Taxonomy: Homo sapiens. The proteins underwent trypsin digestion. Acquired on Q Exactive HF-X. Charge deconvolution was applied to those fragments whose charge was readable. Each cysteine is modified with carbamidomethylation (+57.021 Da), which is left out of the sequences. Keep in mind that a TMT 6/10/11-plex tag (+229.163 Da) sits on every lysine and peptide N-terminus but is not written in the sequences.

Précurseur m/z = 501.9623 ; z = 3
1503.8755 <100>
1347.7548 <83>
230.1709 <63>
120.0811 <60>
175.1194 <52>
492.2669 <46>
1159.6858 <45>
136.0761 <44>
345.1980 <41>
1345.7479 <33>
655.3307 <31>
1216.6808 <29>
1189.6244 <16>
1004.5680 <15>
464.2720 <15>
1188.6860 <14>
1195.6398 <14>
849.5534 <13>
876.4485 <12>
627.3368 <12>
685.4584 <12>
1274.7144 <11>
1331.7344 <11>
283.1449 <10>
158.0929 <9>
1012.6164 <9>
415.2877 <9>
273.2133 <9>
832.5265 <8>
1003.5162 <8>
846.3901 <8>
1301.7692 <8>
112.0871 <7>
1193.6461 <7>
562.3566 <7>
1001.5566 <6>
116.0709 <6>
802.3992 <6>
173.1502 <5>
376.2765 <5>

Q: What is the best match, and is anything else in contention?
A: DFYFGKLR
Posterior probability: 0.99
Runners-up: none found

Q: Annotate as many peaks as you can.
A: imm. R-NH3 112.0871; imm. F 120.0811; imm. Y 136.0761; y1-NH3 158.0929; y1 175.1194; intact tag 230.1709; b1 345.1980; internal-GK 415.2877; a2 464.2720; b2 492.2669; internal-FGK 562.3566; a3 627.3368; b3 655.3307; y4-NH3 685.4584; b4 802.3992; y5-NH3 832.5265; y5 849.5534; y6 1012.6164; y7 1159.6858; a6 1188.6860; b6 1216.6808; parent 1503.8755

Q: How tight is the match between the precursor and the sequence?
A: The calculated m/z is 501.9623, so the error is 0.0 ppm.

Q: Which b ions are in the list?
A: b1, b2, b3, b4 and b6.